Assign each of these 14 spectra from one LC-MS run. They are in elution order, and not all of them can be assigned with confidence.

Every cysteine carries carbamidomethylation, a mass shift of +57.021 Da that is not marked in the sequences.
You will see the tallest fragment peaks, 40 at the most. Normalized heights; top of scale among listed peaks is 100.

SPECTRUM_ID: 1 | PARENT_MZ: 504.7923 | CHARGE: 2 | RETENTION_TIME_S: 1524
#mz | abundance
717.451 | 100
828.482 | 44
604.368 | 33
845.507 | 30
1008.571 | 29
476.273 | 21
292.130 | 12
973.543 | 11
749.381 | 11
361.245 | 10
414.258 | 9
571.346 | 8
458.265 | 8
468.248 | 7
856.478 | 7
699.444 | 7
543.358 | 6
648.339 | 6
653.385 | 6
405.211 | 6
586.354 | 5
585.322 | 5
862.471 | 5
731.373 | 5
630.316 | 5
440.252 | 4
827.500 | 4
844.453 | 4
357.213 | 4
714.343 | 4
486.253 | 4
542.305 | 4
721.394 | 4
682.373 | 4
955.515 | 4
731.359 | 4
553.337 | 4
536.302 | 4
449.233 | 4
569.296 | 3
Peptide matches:
  YQIKITDK	0.99
Peak annotations: {"476.27": "y4", "604.37": "y5", "717.45": "y6", "845.51": "y7", "292.13": "b2", "405.21": "b3", "862.47": "b7", "458.27": "y4-H2O", "586.35": "y5-H2O", "699.44": "y6-H2O", "827.50": "y7-H2O", "828.48": "y7-NH3", "414.26": "y7-H2O^2+", "844.45": "b7-H2O", "1008.57": "precursor"}

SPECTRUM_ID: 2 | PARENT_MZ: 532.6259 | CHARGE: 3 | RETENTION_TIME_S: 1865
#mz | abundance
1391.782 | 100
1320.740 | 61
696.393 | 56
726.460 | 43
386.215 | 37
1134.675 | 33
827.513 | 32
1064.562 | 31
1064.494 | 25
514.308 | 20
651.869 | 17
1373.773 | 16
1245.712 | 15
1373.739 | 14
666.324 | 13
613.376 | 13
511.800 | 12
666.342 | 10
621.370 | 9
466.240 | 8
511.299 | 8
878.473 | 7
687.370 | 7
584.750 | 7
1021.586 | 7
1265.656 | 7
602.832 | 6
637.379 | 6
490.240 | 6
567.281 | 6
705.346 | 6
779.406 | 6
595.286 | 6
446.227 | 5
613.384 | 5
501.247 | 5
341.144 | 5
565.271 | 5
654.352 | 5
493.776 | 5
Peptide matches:
  GFAGELGHTIVKPGGR	0.99
Peak annotations: {"386.22": "y4", "514.31": "y5", "613.38": "y6", "726.46": "y7", "827.51": "y8", "1021.59": "y10", "511.30": "y10^2+", "1134.68": "y11", "1320.74": "y13", "1391.78": "y14", "696.39": "y14^2+", "654.35": "b13^2+", "1245.71": "y12-H2O", "651.87": "y13-H2O^2+", "1373.77": "y14-H2O", "1064.56": "b11-H2O"}

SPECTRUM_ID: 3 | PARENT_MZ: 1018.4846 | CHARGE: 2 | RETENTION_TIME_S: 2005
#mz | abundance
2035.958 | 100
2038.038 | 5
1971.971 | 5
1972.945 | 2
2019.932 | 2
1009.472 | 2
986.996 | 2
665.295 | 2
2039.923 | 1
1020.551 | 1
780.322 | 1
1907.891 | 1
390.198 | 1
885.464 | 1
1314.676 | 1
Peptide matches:
  EAELSKLNEEIN[Deamidated]QM[Oxidation]QDK	0.80
  EAELSKLNEEINQ[Deamidated]M[Oxidation]QDK	0.05
Localization is not certain.
Peak annotations for the first candidate: {"390.20": "y3", "665.30": "y5", "780.32": "y6", "885.46": "b8", "1009.47": "precursor-H2O^2+", "2035.96": "precursor"}

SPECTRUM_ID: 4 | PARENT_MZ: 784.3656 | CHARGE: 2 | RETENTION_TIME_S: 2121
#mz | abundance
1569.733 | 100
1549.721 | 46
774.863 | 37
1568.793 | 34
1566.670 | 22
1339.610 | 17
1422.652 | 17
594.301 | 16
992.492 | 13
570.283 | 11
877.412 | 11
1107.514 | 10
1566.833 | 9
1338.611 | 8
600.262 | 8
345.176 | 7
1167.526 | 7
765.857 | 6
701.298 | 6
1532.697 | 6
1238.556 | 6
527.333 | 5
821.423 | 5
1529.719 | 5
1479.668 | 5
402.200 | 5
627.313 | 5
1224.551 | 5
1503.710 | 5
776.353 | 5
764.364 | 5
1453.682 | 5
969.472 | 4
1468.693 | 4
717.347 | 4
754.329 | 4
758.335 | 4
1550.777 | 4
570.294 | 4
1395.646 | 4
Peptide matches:
  Q[Deamidated]VTMN[Deamidated]GNNLGFTGGR	0.60
  QVTMN[Deamidated]GNNLGFTGGR at M+1	0.30
The 1 Da shift has two readings: isotope or deamidation.
Peak annotations for the first candidate: {"594.30": "y6", "821.42": "y8", "992.49": "y10", "1107.51": "y11", "1238.56": "y12", "1339.61": "y13"}

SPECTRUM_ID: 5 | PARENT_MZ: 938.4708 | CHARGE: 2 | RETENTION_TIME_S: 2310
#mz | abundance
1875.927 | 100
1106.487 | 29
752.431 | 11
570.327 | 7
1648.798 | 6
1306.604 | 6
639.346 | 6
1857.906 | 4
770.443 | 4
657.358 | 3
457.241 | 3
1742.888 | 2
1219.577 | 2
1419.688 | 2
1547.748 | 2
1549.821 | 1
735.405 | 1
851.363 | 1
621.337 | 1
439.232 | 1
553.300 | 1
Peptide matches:
  NITQISIPGTHDSGALHD	0.90
Peak annotations: {"851.36": "y8", "1106.49": "y11", "1219.58": "y12", "1306.60": "y13", "1419.69": "y14", "1547.75": "y15", "1648.80": "y16", "457.24": "b4", "570.33": "b5", "657.36": "b6", "770.44": "b7", "1742.89": "b17", "439.23": "b4-H2O", "553.30": "b5-NH3", "639.35": "b6-H2O", "752.43": "b7-H2O", "1875.93": "precursor"}

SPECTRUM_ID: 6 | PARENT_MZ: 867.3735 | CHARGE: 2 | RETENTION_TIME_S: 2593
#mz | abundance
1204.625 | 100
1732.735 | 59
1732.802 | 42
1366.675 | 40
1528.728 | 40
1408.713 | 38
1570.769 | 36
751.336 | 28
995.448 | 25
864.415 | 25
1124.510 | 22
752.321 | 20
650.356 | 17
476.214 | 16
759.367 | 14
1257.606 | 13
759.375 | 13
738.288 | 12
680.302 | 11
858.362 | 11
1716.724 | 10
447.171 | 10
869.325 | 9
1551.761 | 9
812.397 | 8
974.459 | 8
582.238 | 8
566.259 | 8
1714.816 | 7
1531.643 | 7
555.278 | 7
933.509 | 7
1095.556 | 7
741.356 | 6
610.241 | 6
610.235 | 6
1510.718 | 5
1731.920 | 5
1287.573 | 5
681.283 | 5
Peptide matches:
  TTEDYQ[Deamidated]MLANDFER	0.95
Peak annotations: {"566.26": "y4", "680.30": "y5", "751.34": "y6", "864.42": "y7", "995.45": "y8", "1124.51": "y9", "1287.57": "y10", "1531.64": "y12", "447.17": "b4", "610.24": "b5", "582.24": "a5", "858.36": "precursor-H2O^2+"}

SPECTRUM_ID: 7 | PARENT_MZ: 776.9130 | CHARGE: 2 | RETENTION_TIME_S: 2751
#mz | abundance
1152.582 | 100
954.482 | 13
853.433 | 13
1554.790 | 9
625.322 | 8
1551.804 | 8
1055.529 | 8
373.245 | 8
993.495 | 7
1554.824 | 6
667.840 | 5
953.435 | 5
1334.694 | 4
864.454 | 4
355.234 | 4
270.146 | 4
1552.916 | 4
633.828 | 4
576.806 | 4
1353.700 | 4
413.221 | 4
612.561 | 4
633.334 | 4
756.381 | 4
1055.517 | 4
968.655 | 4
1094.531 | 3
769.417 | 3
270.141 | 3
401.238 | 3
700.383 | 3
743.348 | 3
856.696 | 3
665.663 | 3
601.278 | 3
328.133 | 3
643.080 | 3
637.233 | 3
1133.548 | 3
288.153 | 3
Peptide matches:
  ISSLPTTLDIN[Deamidated]SYK	0.85
Peak annotations: {"625.32": "y5", "853.43": "y7", "954.48": "y8", "1055.53": "y9", "1152.58": "y10", "633.33": "y11^2+", "288.15": "b3", "401.24": "b4", "700.38": "b7", "1334.69": "y12-H2O", "270.15": "b3-H2O", "373.25": "a4"}

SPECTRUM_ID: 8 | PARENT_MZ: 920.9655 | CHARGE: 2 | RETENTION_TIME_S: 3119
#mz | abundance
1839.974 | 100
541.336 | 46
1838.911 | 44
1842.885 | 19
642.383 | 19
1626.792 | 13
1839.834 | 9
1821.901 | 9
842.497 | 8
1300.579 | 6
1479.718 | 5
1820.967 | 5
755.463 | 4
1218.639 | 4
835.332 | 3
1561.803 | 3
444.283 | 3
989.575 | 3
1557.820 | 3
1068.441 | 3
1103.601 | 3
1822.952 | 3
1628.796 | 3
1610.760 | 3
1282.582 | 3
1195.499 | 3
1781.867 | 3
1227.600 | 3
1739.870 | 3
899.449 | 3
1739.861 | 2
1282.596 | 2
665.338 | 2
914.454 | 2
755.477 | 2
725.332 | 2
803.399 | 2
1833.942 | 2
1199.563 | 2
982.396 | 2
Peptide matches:
  TLFNM[Oxidation]N[Deamidated]NFSITPPLSK	0.80
  TLFN[Deamidated]M[Oxidation]NNFSITPPLSK	0.10
  TLFNM[Oxidation]NN[Deamidated]FSITPPLSK	0.05
Localization is not certain.
Peak annotations for the first candidate: {"444.28": "y4", "541.34": "y5", "642.38": "y6", "755.46": "y7", "842.50": "y8", "989.58": "y9", "1103.60": "y10", "1218.64": "y11", "1479.72": "y13", "1626.79": "y14", "1739.87": "y15", "1199.56": "b10", "1300.58": "b11", "835.33": "b7-NH3", "982.40": "b8-NH3", "1068.44": "b9-H2O", "1282.58": "b11-H2O"}

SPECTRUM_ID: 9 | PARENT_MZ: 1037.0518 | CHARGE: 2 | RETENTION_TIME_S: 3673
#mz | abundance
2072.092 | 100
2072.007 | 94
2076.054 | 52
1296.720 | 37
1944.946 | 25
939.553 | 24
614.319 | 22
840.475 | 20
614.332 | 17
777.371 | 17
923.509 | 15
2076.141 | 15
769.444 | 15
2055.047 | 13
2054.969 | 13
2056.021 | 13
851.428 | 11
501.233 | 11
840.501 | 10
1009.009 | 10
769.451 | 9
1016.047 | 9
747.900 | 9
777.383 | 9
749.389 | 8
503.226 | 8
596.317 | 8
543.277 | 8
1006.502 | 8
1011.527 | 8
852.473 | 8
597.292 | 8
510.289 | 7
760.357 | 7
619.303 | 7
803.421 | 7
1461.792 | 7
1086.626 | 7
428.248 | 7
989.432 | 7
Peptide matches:
  NSGIQ[Deamidated]IYPNPVSDILNVTK	0.45
  N[Deamidated]SGIQIYPNPVSDILNVTK	0.15
Localization is not certain.
Peak annotations for the first candidate: {"1296.72": "y12", "501.23": "b5", "614.32": "b6", "777.38": "b7", "597.29": "b6-NH3", "760.36": "b7-NH3"}

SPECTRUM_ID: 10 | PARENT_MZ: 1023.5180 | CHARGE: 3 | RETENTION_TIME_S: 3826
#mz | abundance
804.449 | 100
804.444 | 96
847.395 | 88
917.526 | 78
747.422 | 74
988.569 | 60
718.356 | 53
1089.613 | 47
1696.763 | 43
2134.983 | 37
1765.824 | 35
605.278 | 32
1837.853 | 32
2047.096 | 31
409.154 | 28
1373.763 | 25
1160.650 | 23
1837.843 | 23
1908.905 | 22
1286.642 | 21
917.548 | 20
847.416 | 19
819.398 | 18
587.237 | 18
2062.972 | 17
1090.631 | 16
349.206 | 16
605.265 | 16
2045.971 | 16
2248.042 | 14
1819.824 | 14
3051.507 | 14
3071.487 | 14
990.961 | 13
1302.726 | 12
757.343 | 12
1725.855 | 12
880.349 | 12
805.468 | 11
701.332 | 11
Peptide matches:
  MNYPVIEYQTN[Deamidated]GANVAAAATAIGGDLLTTK	0.55
  MNYPVIEYQTNGAN[Deamidated]VAAAATAIGGDLLTTK	0.10
  MNYPVIEYQTNGANVAAAATAIGGDLLTTK at M+1	0.10
  MNYPVIEYQ[Deamidated]TNGANVAAAATAIGGDLLTTK	0.10
Peak annotations for the first candidate: {"349.21": "y3", "747.42": "y7", "804.44": "y8", "917.53": "y9", "988.57": "y10", "1089.61": "y11", "1160.65": "y12", "1302.73": "y14", "1373.76": "y15", "409.15": "b3", "605.28": "b5", "718.36": "b6", "847.40": "b7", "1837.84": "b17", "1908.91": "b18", "701.33": "b6-NH3", "1819.82": "b17-H2O", "2062.97": "b20-H2O", "2134.98": "b21-NH3", "2248.04": "b22-NH3"}

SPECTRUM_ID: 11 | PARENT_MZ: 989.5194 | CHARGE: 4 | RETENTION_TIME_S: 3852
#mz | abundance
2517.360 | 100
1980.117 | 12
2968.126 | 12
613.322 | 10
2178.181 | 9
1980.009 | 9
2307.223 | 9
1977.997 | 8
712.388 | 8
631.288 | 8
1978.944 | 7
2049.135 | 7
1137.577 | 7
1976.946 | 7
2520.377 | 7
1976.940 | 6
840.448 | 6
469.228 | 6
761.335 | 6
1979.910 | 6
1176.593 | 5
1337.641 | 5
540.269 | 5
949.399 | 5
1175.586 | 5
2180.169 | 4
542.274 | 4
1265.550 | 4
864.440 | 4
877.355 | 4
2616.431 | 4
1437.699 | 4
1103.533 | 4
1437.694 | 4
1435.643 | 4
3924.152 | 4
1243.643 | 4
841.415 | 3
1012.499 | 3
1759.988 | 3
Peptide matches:
  LLPLSDNQMYYVPLEEAPYQTFANELGKDIIIKK at M+1	0.60
Peak annotations: {"2049.14": "y18", "2178.18": "y19", "2307.22": "y20", "2517.36": "y22", "2616.43": "y23", "1175.59": "b10", "1437.70": "b12", "864.44": "b8-NH3", "469.23": "int(PLEE)", "540.27": "int(PLEEA)", "1176.59": "b10 isotope"}

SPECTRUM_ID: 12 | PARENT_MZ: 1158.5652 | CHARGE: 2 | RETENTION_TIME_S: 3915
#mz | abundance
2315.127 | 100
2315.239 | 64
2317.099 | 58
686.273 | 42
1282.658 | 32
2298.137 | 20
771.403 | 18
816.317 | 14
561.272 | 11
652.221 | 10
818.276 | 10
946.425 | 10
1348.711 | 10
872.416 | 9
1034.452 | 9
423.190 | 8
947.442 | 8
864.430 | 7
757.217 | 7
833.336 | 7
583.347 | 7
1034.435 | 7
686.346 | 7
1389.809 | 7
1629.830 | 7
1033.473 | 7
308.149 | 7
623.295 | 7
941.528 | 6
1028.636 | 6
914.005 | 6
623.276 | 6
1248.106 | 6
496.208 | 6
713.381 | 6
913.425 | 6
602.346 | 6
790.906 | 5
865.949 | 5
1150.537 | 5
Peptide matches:
  NN[Deamidated]NDNIFLSPLSISTAFAM[Oxidation]TK at M+1	0.20
  N[Deamidated]NNDNIFLSPLSISTAFAM[Oxidation]TK at M+1	0.05
Peak annotations for the first candidate: {"872.42": "y8", "1282.66": "y12", "1629.83": "y15", "686.27": "b6", "833.34": "b7", "946.43": "b8", "1033.47": "b9", "816.32": "b7-NH3", "2315.13": "precursor"}

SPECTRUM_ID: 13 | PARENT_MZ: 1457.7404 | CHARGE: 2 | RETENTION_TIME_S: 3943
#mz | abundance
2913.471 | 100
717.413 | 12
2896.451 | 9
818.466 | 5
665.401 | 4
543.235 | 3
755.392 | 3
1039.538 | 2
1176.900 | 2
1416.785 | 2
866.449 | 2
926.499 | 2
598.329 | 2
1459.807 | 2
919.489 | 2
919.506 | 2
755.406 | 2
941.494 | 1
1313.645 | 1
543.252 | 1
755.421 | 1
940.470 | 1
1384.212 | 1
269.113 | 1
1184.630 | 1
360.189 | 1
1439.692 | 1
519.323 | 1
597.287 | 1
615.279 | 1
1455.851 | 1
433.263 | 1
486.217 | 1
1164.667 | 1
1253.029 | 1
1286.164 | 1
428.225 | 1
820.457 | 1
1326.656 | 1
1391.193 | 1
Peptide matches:
  LDDAQIVNAVEN[Deamidated]SYLTFTTTPTATSLK	0.55
  LDDAQIVNAVENSYLTFTTTPTATSLK at M+1	0.20
The 1 Da shift has two readings: isotope or deamidation.
Peak annotations for the first candidate: {"717.41": "y7", "818.47": "y8", "919.51": "y9", "1286.16": "y24^2+", "543.24": "b5", "755.39": "b7", "940.47": "b9", "1039.54": "b10"}

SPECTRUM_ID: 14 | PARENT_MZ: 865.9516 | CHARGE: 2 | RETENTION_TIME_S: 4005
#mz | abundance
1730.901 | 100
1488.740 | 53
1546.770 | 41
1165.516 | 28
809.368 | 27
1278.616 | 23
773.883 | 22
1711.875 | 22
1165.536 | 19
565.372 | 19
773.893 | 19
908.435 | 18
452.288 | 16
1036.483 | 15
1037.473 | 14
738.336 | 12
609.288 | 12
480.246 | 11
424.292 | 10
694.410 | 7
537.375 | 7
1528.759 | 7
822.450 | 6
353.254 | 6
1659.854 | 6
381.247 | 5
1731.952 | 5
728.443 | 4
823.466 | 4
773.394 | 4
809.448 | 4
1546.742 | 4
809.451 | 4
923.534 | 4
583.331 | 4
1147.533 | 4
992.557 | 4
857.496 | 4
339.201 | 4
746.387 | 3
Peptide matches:
  ALGPIIEQVAEEFEGK at M+1	0.90
Peak annotations: {"480.25": "y4", "609.29": "y5", "738.34": "y6", "809.37": "y7", "908.44": "y8", "1036.48": "y9", "1165.54": "y10", "1278.62": "y11", "1488.74": "y13", "773.39": "y14^2+", "339.20": "b4", "452.29": "b5", "565.37": "b6", "694.41": "b7", "1147.53": "y10-H2O", "1528.76": "y14-NH3", "424.29": "a5", "537.38": "a6", "381.25": "int(LGPI)", "773.89": "y14^2+ isotope"}

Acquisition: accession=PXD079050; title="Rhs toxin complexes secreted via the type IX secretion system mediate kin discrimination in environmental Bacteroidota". Organism(s): Chryseobacterium nematophagum. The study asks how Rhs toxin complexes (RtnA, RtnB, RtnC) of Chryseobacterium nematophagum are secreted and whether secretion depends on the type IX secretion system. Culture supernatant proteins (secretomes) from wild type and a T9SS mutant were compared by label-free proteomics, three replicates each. The sample was digested using trypsin. Acquisition was done on timsTOF HT.